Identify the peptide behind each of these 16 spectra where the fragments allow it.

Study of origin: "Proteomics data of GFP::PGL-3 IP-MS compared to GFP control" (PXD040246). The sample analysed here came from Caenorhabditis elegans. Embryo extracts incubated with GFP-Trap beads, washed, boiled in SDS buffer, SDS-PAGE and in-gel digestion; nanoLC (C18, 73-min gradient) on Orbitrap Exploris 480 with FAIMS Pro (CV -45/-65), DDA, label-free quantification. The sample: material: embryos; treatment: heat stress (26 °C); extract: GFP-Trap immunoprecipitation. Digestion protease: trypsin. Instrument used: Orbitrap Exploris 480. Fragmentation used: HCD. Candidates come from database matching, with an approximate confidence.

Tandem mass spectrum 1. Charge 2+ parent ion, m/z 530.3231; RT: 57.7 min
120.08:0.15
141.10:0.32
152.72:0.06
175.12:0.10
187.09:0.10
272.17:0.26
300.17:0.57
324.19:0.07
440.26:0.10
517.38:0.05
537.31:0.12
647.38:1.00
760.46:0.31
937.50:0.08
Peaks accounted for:
y5 647.38
b2 300.17
y6 760.46
a2 272.17
y1 175.12
y5++ 324.19
Matches:
1. LWIPVYLR - 65%
Precursor neutral mass: 1058.632 Da

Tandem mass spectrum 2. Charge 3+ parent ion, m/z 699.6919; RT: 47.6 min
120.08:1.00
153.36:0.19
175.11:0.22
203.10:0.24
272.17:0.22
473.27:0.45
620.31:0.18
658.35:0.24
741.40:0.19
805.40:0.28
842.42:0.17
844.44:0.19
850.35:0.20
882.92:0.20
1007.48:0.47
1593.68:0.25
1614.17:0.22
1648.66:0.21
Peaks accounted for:
immonium F 120.08
y9 1007.48
y4 473.27
y7 805.40
b2 203.10
a2 175.11
b8 844.44
y5 620.31
Matches:
1. TTTIEALNFVTTGQM(ox)PTQK - 90%
Monoisotopic mass: 2096.0460 Da | Mass error: +3.8 ppm | Backbone bonds with an ion: 6 of 18 | Organism: Caenorhabditis elegans | Precursor neutral mass: 2096.054 Da | Order taken from the database: T3-N8, F9-V10, G13-Q14, P16-K19

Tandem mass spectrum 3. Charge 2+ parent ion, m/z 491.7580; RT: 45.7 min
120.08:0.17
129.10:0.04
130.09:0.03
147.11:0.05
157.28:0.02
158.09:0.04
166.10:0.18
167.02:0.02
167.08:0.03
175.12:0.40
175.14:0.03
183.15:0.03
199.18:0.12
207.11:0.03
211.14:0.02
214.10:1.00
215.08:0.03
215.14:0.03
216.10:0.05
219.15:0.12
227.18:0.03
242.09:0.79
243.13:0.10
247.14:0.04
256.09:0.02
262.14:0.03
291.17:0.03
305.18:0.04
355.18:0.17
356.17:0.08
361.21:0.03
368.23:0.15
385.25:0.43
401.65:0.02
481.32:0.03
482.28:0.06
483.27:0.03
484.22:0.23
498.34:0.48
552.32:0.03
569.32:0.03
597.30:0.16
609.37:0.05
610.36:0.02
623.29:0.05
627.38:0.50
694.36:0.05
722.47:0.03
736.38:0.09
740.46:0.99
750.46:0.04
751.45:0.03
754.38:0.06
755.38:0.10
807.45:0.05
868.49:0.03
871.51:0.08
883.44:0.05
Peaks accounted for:
immonium F 120.08
a2 219.15
y6 736.38
y5 623.29
y1 147.11
y7 883.44
y1-H2O 129.10
b2 247.14
y1-NH3 130.09
y2 262.14
y3 361.21
Matches:
1. VFLMMVDK - 85%
Monoisotopic mass: 981.5027 Da | Mass error: -1.3 ppm | Backbone bonds with an ion: 6 of 7 | Organism: Caenorhabditis elegans | Precursor neutral mass: 981.501 Da | Order taken from the database: none

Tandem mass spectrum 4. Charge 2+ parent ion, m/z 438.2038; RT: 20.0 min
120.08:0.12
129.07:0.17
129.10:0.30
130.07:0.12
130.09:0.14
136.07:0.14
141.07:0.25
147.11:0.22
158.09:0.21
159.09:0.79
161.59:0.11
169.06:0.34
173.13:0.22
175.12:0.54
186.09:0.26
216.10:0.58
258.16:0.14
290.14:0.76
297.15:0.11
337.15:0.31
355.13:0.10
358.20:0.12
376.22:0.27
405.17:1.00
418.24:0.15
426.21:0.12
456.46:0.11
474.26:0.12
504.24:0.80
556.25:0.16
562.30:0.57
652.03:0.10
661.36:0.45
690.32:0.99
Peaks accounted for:
y3 405.17
y5 690.32
y4 504.24
immonium W 159.09
y2 290.14
y1 175.12
b2-NH3 169.06
y5-NH3++ 337.15
b2 186.09
a2 158.09
Matches:
1. ANWVDDR - 90%
Monoisotopic mass: 874.3933 Da | Mass error: -0.3 ppm | Backbone bonds with an ion: 5 of 6 | Organism: Caenorhabditis elegans | Precursor neutral mass: 874.393 Da | Order taken from the database: A1-N2

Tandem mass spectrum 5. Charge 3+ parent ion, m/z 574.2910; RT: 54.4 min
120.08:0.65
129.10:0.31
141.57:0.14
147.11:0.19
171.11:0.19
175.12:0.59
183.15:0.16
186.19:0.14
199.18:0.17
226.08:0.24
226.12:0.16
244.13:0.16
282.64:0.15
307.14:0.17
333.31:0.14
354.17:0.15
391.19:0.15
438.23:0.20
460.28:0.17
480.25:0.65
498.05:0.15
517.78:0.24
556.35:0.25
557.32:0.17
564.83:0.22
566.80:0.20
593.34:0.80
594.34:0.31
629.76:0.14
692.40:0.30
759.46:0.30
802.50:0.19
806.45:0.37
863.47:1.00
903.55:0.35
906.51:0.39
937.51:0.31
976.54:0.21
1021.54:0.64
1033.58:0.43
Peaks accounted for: none
Matches: no peptide assigned
Precursor neutral mass: 1719.851 Da

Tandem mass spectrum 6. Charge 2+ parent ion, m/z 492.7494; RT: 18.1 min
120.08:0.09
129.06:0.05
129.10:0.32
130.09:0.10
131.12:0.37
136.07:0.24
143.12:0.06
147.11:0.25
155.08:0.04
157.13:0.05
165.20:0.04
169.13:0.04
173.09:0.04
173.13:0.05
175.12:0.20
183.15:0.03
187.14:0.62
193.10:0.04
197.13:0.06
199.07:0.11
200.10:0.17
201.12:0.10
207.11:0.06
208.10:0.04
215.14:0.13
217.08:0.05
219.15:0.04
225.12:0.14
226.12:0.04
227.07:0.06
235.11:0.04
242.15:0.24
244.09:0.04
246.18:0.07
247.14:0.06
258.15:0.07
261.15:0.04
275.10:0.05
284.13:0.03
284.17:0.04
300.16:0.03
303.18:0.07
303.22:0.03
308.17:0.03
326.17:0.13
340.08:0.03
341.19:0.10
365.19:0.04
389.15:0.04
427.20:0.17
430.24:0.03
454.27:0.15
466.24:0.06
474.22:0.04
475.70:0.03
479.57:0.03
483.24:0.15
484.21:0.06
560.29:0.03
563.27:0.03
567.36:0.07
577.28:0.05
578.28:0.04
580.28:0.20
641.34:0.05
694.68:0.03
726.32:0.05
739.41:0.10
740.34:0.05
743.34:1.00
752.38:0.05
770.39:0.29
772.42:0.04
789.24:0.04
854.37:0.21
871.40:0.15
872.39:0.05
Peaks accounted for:
y5 743.34
b2 242.15
immonium Y 136.07
y6-NH3 854.37
y1 175.12
y4 580.28
y6 871.40
b2-NH3 225.12
y2 303.18
y3 466.24
y5-NH3 726.32
Matches:
1. LQYNYQR - 98%
Monoisotopic mass: 983.4825 Da | Mass error: +1.8 ppm | Backbone bonds with an ion: 6 of 6 | Organism: Caenorhabditis elegans | Precursor neutral mass: 983.484 Da | Order taken from the database: none

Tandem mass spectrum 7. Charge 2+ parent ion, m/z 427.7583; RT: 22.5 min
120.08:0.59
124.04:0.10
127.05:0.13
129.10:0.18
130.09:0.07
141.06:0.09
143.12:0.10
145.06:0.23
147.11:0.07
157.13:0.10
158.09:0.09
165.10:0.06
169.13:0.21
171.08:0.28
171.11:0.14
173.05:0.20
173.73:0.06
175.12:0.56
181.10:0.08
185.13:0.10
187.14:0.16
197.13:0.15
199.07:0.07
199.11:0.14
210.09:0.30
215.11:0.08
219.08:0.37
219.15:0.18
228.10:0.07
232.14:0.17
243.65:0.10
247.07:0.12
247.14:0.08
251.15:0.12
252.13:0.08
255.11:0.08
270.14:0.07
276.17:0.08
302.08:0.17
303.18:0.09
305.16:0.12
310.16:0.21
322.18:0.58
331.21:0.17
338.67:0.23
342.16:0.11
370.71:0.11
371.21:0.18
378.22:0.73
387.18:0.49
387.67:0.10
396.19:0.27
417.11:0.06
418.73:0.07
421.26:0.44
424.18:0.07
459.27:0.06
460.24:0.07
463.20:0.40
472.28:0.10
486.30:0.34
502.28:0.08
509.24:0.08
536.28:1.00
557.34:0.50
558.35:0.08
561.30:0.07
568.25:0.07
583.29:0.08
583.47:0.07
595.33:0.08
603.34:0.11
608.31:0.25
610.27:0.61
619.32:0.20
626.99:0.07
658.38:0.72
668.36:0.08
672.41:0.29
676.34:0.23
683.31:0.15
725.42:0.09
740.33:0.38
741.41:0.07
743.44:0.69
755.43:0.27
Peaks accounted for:
y7++ 378.22
y6 658.38
y1 175.12
y5 557.34
y4 486.30
y7 755.43
a2 169.13
b2 197.13
y4++ 243.65
y1-NH3 158.09
int PTA-H2O 252.13
int PTA 270.14
Matches:
1. VPTAPTIR - 70%
Precursor neutral mass: 853.502 Da

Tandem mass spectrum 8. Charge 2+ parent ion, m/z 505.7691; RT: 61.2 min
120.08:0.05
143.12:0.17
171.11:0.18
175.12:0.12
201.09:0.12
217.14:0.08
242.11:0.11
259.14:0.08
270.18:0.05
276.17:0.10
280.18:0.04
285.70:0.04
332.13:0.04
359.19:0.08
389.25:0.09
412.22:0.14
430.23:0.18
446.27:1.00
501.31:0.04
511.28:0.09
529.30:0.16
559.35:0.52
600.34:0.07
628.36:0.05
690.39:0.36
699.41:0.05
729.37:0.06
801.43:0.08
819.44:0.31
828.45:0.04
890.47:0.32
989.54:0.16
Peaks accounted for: none
Matches: none found
Precursor neutral mass: 1009.524 Da

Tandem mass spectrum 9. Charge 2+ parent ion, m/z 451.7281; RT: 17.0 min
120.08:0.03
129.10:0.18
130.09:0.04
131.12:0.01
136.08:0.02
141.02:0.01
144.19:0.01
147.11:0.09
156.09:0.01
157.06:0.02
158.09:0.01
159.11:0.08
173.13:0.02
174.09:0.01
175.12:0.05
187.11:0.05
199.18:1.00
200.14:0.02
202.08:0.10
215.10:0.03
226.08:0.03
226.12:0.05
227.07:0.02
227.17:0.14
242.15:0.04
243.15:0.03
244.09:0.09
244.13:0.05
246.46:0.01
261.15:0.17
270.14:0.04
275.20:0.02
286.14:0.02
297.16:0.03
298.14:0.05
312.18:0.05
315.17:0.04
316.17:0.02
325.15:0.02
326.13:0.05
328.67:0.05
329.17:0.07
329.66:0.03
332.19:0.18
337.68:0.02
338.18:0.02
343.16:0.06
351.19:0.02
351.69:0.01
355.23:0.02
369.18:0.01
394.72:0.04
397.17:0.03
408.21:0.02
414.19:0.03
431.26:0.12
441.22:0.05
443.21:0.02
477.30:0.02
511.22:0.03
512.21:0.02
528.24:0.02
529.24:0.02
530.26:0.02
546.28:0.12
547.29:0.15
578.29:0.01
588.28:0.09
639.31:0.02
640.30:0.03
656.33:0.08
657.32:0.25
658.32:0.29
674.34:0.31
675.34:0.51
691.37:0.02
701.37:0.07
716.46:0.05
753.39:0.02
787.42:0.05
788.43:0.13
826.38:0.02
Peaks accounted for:
b2 202.08
y4 588.28
y5 701.37
y1 175.12
b3-NH3 298.14
y2 312.18
y3 441.22
b3 315.17
b3-H2O 297.16
immonium F 120.08
y4-NH3++ 286.14
parent-NH3++ 443.21
y5++ 351.19
y6++ 408.21
a2 174.09
y1-NH3 158.09
Matches:
1. SNLFEHR - 90%
Monoisotopic mass: 901.4406 Da | Mass error: +1.1 ppm | Backbone bonds with an ion: 6 of 6 | Organism: Caenorhabditis elegans | Precursor neutral mass: 901.442 Da | Order taken from the database: none

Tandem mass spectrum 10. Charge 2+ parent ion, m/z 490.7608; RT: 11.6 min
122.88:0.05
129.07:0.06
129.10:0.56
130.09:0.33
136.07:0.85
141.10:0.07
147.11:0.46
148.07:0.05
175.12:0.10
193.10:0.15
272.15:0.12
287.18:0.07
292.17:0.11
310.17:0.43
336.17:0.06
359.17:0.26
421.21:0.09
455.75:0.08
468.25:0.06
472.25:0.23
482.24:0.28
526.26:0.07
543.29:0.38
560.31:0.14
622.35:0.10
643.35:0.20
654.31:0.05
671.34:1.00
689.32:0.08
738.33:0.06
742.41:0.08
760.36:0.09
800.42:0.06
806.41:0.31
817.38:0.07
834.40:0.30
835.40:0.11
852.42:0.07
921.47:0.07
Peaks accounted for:
b6 671.34
immonium Y 136.07
y1-H2O 129.10
y1 147.11
y2 310.17
b5 543.29
y1-NH3 130.09
a7 806.41
b7 834.40
parent-NH3++ 482.24
b3 359.17
b4 472.25
a6 643.35
b5++ 272.15
y2-H2O 292.17
y5 622.35
y3-NH3 421.21
b7-NH3 817.38
b5-NH3 526.26
b6++ 336.17
b6-NH3 654.31
Matches:
1. RSDIAQYK - 80%
Precursor neutral mass: 979.507 Da

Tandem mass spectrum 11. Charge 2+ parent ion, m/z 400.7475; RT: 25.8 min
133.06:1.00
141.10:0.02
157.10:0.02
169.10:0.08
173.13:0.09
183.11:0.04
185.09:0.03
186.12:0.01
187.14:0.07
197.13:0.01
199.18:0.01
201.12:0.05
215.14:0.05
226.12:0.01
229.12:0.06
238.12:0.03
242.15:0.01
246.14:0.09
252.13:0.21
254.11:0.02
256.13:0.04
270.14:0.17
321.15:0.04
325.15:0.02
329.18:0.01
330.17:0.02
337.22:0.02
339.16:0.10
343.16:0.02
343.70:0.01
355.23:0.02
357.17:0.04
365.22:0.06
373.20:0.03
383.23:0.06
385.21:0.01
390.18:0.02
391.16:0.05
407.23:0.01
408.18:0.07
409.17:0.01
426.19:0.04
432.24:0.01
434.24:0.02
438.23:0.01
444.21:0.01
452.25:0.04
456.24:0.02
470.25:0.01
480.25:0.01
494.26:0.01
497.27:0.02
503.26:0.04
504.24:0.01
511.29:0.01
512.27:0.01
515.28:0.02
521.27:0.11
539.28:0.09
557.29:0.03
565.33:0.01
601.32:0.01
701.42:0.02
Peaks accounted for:
b2 157.10
y7 701.42
y4 432.24
Matches:
1. VGLVAVDK - 35%
Precursor neutral mass: 799.480 Da

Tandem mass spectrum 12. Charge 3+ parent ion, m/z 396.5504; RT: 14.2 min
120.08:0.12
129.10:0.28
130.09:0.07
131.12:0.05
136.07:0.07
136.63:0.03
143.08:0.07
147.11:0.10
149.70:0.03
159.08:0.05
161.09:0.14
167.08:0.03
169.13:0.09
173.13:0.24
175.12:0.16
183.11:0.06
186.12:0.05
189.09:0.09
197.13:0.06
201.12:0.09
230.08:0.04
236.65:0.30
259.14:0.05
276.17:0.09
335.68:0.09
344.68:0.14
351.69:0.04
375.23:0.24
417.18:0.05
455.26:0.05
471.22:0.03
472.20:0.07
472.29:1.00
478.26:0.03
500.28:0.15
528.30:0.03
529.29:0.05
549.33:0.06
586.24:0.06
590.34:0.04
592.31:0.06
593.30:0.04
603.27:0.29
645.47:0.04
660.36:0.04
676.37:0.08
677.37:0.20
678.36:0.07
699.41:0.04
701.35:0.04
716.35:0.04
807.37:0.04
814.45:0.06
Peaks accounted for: none
Matches: none found
Precursor neutral mass: 1186.629 Da

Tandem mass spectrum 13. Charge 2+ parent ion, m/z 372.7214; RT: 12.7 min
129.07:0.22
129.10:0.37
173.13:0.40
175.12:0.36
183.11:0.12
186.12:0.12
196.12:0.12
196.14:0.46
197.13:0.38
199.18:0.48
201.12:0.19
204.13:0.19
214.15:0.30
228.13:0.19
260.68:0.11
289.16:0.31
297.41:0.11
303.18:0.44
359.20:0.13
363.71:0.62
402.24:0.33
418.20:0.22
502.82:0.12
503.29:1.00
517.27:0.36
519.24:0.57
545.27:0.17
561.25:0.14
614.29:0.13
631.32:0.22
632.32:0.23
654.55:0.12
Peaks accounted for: none
Matches: unassigned
Precursor neutral mass: 743.428 Da

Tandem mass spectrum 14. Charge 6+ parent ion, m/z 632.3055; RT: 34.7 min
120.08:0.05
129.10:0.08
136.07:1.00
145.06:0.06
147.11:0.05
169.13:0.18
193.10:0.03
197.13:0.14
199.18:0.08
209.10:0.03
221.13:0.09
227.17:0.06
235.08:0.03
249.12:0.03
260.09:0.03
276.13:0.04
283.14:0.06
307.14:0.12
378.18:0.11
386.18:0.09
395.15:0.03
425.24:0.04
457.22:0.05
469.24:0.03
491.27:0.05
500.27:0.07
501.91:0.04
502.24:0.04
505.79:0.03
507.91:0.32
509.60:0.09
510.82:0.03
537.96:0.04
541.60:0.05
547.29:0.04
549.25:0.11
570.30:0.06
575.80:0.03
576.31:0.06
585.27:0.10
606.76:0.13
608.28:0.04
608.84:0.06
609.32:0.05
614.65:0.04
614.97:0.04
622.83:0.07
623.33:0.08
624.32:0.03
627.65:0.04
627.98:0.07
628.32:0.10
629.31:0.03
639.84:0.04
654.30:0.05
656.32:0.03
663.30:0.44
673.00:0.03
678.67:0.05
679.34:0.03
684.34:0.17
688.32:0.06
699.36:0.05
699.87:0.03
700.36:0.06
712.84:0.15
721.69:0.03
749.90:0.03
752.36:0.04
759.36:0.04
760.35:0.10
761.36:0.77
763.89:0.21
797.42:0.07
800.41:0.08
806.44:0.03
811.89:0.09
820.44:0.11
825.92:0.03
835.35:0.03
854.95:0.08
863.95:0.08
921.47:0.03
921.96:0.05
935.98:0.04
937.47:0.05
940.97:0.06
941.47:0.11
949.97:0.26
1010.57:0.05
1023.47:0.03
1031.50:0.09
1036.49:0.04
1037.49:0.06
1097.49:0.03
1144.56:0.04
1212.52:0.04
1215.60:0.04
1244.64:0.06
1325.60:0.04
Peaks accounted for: none
Matches: no peptide assigned
Precursor neutral mass: 3787.789 Da

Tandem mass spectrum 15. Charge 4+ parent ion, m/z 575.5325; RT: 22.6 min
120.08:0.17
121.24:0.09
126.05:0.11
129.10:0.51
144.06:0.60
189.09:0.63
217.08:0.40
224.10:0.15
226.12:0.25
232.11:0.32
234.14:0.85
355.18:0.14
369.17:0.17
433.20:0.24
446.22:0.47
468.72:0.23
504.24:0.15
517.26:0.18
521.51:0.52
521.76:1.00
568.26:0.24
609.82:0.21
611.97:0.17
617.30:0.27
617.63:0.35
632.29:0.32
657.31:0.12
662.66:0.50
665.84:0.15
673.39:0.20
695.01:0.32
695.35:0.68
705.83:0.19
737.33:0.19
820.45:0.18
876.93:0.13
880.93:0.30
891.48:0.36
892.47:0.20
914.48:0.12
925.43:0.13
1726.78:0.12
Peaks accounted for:
y19++++ M+1 521.76
y2 234.14
y19+++ M+1 695.35
a2 189.09
y19++++ 521.51
y1-H2O 129.10
y18+++ 662.66
y4 446.22
b2 217.08
y19+++ 695.01
y16++ 880.93
y11++ 609.82
y6 673.39
y7 820.45
immonium F 120.08
Matches:
1. DTPPQYGGHQAAQQFVKPDSK - 90%
Monoisotopic mass: 2298.1029 Da | Mass error: -0.9 ppm | Backbone bonds with an ion: 8 of 20 | Organism: Caenorhabditis elegans | Precursor neutral mass: 2298.101 Da | Order taken from the database: D1-T2, P4-Q5, Y6-Q10, A11-Q14, V16-K17, P18-D19, S20-K21

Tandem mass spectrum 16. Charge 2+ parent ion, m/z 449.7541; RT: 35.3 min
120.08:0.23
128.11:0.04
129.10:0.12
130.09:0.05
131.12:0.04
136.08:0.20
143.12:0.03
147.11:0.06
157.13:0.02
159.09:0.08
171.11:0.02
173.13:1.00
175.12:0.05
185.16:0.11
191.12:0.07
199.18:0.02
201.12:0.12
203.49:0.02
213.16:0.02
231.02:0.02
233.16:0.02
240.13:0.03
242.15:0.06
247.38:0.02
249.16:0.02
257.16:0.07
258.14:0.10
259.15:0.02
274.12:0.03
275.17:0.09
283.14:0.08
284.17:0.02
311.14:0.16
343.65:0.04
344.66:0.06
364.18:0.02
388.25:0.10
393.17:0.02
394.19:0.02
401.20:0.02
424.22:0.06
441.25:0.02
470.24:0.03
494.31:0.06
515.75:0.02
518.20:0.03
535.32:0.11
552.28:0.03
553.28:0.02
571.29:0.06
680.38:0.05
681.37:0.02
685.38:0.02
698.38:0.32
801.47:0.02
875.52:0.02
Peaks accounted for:
a2 173.13
y5 698.38
immonium F 120.08
immonium Y 136.08
int YF 311.14
b2 201.12
y1-H2O 129.10
y4 535.32
y3 388.25
y2-NH3 258.14
y2 275.17
int YF-CO 283.14
y2-H2O 257.16
y1 147.11
int IQ 242.15
int IYF 424.22
y1-NH3 130.09
int YFIQ 552.28
b3 364.18
Matches:
1. SIYFIQK - 90%
Monoisotopic mass: 897.4960 Da | Mass error: -2.6 ppm | Backbone bonds with an ion: 5 of 6 | Organism: Caenorhabditis elegans | Precursor neutral mass: 897.494 Da | Order taken from the database: S1-I2